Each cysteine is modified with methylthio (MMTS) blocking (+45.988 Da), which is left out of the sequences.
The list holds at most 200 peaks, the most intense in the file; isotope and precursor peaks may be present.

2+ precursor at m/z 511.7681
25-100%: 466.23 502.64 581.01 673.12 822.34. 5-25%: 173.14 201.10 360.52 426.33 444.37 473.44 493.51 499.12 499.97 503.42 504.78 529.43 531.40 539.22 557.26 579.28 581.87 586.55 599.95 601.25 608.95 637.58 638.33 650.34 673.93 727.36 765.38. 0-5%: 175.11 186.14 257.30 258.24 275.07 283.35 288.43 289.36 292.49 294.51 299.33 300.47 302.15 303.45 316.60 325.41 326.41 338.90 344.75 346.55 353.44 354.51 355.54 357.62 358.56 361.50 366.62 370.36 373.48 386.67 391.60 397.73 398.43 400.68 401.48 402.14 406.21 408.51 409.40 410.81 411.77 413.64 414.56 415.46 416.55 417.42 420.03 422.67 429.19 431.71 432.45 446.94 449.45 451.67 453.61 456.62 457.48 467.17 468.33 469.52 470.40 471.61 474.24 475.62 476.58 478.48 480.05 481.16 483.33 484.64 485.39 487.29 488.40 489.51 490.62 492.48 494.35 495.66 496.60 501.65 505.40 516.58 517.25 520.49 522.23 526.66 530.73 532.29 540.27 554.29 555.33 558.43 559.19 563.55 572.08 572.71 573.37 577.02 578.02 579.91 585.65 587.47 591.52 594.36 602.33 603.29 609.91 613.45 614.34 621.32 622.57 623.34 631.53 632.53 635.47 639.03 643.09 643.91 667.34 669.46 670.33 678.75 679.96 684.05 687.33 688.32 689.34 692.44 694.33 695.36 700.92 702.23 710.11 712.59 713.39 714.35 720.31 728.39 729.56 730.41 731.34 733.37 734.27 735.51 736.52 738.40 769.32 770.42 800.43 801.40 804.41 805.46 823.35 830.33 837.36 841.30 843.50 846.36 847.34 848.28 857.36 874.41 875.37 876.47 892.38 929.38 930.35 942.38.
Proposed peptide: SIGDAIYQR
Probability correct: 0.99
Modifications: none
Formula: C44H71N13O15
Calculated monoisotopic mass: 1021.5193 Da
Intensity explained: 34%
Bond coverage: 7 of 8
Protein: Uncharacterized protein (BEMITA_LOCUS3209, A0A9P0CB43)
Peak labels: 173.14: a2 | 175.11: y1 | 201.10: b2 | 466.23: y3 | 467.17: y3 13C | 502.64: precursor-H2O++ | 539.22: b6-H2O | 540.27: b6-H2O 13C | 557.26: b6 | 558.43: b6 13C | 579.28: y4 | 650.34: y5 | 720.31: b7 | 765.38: y6 | 822.34: y7 | 823.35: y7 13C

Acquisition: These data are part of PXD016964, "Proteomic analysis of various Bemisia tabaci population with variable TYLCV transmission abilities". The sample was taken from Bemisia tabaci. Adults ground in liquid nitrogen, TCA-acetone precipitation, urea solubilisation, DTT reduction, MMTS blocking, trypsin digestion, SPE desalting; nanoLC C18 on LTQ Orbitrap Velos, top-10 DDA, triplicate injections with blanks. Sample conditions: material: whole adult insects; medium: cotton seedlings. The proteins had been digested by trypsin. Spectrometer: LTQ Orbitrap Velos. Fragment masses are of low resolution, good to about 0.5 m/z.